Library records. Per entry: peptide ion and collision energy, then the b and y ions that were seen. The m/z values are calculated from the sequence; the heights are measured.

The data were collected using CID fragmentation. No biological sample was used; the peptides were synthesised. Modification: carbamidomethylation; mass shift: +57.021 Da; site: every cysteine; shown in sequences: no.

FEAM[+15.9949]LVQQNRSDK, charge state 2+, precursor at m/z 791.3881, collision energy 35
348.155 : 1428 [b3], 544.296 : 1428 [y9(2+)], 617.814 : 1428 [y10(2+)], 619.316 : 4285 [y5], 653.333 : 7144 [y11(2+)], 707.343 : 2856 [b6], 718.335 : 2856 [b12(2+)], 747.374 : 5713 [y6], 875.433 : 10000 [y7], 974.501 : 5713 [y8]
1087.585 : 2856 [y9], 1435.663 : 2856 [b12]

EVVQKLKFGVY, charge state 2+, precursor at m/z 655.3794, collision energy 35
229.118 : 2100 [b2], 281.150 : 1400 [y2], 328.187 : 900 [b3], 338.171 : 400 [y3], 363.713 : 200 [y6(2+)], 413.263 : 200 [b7(2+)], 427.760 : 400 [y7(2+)], 456.245 : 1400 [b4], 485.239 : 3000 [y4], 486.797 : 400 [b8(2+)]
491.790 : 1200 [y8(2+)], 515.308 : 300 [b9(2+)], 541.324 : 9600 [y9(2+)], 564.842 : 8599 [b10(2+)], 584.340 : 1400 [b5], 590.858 : 3401 [y10(2+)], 613.334 : 7598 [y5], 697.424 : 3799 [b6], 726.419 : 10000 [y6], 825.519 : 2700 [b7]
854.513 : 9302 [y7], 972.588 : 1400 [b8], 982.572 : 3601 [y8], 1029.609 : 1100 [b9], 1081.641 : 2700 [y9], 1128.678 : 1000 [b10]

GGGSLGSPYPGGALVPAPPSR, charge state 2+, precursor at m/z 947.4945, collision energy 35
456.257 : 1899 [y4], 516.241 : 100 [b7], 527.294 : 200 [y5], 559.819 : 200 [y12(2+)], 624.346 : 10000 [y6], 689.878 : 300 [y14(2+)], 723.415 : 1400 [y7], 733.394 : 500 [y15(2+)], 761.904 : 600 [y16(2+)], 776.357 : 700 [b9]
818.446 : 300 [y17(2+)], 836.499 : 400 [y8], 873.410 : 100 [b10], 890.473 : 200 [y19(2+)], 907.536 : 300 [y9], 918.984 : 200 [y20(2+)], 930.432 : 400 [b11], 964.557 : 200 [y10], 1021.579 : 200 [y11], 1058.490 : 200 [b13]
1118.632 : 4600 [y12], 1171.574 : 600 [b14], 1270.643 : 5298 [b15], 1281.695 : 200 [y13], 1378.748 : 3999 [y14], 1438.733 : 1700 [b17], 1465.780 : 400 [y15], 1522.801 : 400 [y16]

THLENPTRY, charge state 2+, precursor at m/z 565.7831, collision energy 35
239.114 : 5000 [b2], 338.182 : 200 [y2], 352.198 : 3401 [b3], 439.230 : 100 [y3], 475.246 : 3899 [b8(2+)], 481.241 : 1600 [b4], 515.259 : 3000 [y8(2+)], 536.283 : 3000 [y4], 595.283 : 1300 [b5], 650.326 : 3000 [y5]
779.368 : 5200 [y6], 793.384 : 200 [b7], 892.452 : 10000 [y7]

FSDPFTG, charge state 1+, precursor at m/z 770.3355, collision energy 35
324.155 : 100 [y3], 421.208 : 5601 [y4], 447.187 : 400 [b4], 536.235 : 2200 [y5], 594.256 : 4099 [b5], 623.267 : 100 [y6], 695.304 : 10000 [b6]

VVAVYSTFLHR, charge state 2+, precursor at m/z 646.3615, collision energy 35
199.144 : 900 [b2], 270.181 : 2200 [b3], 312.178 : 900 [y2], 369.250 : 1000 [b4], 380.709 : 100 [y6(2+)], 425.262 : 1200 [y3], 462.240 : 1300 [y7(2+)], 511.775 : 2000 [y8(2+)], 532.313 : 600 [b5], 547.293 : 9502 [y9(2+)]
572.330 : 1600 [y4], 596.827 : 1400 [y10(2+)], 619.345 : 200 [b6], 673.378 : 1899 [y5], 760.410 : 5498 [y6], 867.461 : 200 [b8], 923.473 : 10000 [y7], 980.545 : 200 [b9], 1022.542 : 1600 [y8], 1093.579 : 2900 [y9]
1117.604 : 700 [b10]

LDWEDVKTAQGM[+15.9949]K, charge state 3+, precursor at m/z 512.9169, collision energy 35
229.118 : 1000 [b2], 390.208 : 200 [y7(2+)], 415.198 : 200 [b3], 439.742 : 1400 [y8(2+)], 479.228 : 200 [y4], 497.255 : 800 [y9(2+)], 544.240 : 100 [b4], 561.777 : 1000 [y10(2+)], 651.313 : 200 [y6], 654.816 : 10000 [y11(2+)]
659.267 : 600 [b5], 712.330 : 3101 [y12(2+)]